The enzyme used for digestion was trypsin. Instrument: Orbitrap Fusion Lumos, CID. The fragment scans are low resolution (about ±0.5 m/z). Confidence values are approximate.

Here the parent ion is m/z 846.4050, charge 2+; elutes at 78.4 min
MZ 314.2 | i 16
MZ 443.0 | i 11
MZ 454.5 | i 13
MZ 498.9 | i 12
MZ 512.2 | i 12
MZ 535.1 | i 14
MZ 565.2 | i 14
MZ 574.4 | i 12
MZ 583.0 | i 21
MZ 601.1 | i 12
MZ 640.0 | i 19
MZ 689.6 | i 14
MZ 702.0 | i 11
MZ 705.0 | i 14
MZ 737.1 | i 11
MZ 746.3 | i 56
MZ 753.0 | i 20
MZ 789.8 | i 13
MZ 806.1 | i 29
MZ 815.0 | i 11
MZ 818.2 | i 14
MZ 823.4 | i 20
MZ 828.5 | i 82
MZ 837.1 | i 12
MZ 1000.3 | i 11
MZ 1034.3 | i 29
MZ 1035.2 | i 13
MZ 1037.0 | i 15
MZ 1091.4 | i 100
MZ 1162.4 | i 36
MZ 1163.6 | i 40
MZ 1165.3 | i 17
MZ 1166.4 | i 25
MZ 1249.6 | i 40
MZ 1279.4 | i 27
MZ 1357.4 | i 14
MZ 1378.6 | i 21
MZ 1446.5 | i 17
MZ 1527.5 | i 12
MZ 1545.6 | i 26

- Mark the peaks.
  574.4 (y_5) | 806.1 (y_7) | 1034.3 (y_8) | 1091.4 (y_9) | 1162.4 (y_10) | 1249.6 (y_11) | 1378.6 (y_12) | 689.6 (y_12^2+) | 746.3 (y_13^2+) | 314.2 (b_3) | 443.0 (b_4) | 601.1 (b_6) | 1446.5 (b_13) | 1545.6 (b_14) | 512.2 (b_5-H2O) | 1527.5 (b_14-H2O) | 837.1 (prec-H2O^2+) | 1035.2 (y_8 isotope)

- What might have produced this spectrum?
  {"SILESAGC[Nethylmaleimide]TMDNVVK": 0.99}

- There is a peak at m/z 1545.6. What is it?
  m/z 1545.6 is due to b_14, that is, the first 14 residues (SILESAGCTMDNVV), charge 1+.

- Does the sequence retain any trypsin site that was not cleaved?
  No missed sites.

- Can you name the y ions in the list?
  y5, y7, y8, y9, y10, y11, y12 and y13.